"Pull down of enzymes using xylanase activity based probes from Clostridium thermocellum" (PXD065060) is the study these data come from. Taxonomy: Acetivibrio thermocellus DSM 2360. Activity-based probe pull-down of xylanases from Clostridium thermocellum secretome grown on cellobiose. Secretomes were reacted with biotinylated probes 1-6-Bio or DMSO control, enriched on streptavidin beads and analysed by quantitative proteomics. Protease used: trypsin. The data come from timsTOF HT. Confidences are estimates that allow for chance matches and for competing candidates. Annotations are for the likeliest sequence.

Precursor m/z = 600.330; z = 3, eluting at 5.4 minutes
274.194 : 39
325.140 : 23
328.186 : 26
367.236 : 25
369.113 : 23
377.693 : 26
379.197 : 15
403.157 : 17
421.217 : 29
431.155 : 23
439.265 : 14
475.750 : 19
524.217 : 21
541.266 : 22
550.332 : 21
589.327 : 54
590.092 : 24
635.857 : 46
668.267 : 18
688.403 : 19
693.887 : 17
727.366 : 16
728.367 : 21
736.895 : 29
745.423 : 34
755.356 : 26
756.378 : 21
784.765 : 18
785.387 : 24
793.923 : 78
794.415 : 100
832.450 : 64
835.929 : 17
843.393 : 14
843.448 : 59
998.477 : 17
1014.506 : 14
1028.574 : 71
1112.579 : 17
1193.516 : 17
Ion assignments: 589.327 y5; 688.403 y6 +V; 745.423 y7 +G; 832.450 y8 +S; 1028.574 y10 +PV; 635.857 y12(2+) +NK; 793.923 y15(2+) +DSN; 843.448 y16(2+) +V; 328.186 b3 +IVD; 785.387 y15-17(2+); 377.693 b7-17(2+); 475.750 b9-17(2+); 431.155 DSNN internal; 439.265 NKPV internal
Likeliest peptide: IVDSNNKPVSGVSIDVR
Probability correct: 99%
Alternatives: nothing close
Mods: none | Elemental formula: C76H131N23O27 | Cleavages seen: 9 of 16 | Protein match: Beta-xylanase (Cthe_2590, A3DIL1) | Neutral mass: 1797.968 Da